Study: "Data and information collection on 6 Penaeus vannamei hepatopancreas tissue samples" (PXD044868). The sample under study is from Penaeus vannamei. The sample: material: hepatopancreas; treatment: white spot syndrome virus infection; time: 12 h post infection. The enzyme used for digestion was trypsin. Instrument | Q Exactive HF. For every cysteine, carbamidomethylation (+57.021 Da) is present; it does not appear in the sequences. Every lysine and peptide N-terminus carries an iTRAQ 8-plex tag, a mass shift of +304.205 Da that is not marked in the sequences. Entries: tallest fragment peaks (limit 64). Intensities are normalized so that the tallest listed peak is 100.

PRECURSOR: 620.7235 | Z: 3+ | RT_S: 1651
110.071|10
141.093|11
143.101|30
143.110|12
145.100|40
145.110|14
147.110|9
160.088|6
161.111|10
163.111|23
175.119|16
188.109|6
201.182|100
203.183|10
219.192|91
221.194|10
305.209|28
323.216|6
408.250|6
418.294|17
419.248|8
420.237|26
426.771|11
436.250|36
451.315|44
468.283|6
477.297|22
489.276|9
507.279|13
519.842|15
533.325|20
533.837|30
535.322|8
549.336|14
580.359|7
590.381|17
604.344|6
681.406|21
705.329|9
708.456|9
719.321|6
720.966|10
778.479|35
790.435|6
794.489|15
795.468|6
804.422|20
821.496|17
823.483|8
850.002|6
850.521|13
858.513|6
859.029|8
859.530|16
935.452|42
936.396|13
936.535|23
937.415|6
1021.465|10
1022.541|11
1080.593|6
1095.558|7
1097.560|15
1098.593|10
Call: DKTIITEK (0.99)
Elemental formula: C62[13C]21H146N19[15N]3O24; Theoretical neutral mass: 1859.1496 Da; Error: -0.5 ppm; Bond coverage: 7 of 7; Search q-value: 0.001; Observed mass: 1859.149 Da
Identified fragments: 451.315 y1, 580.359 y2, 681.406 y3, 794.489 y4, 720.966 y7++, 420.237 b1, 426.771 b2++, 477.297 b3++, 533.837 b4++, 590.381 b5++, 468.283 b3-H2O++, 305.209 intact tag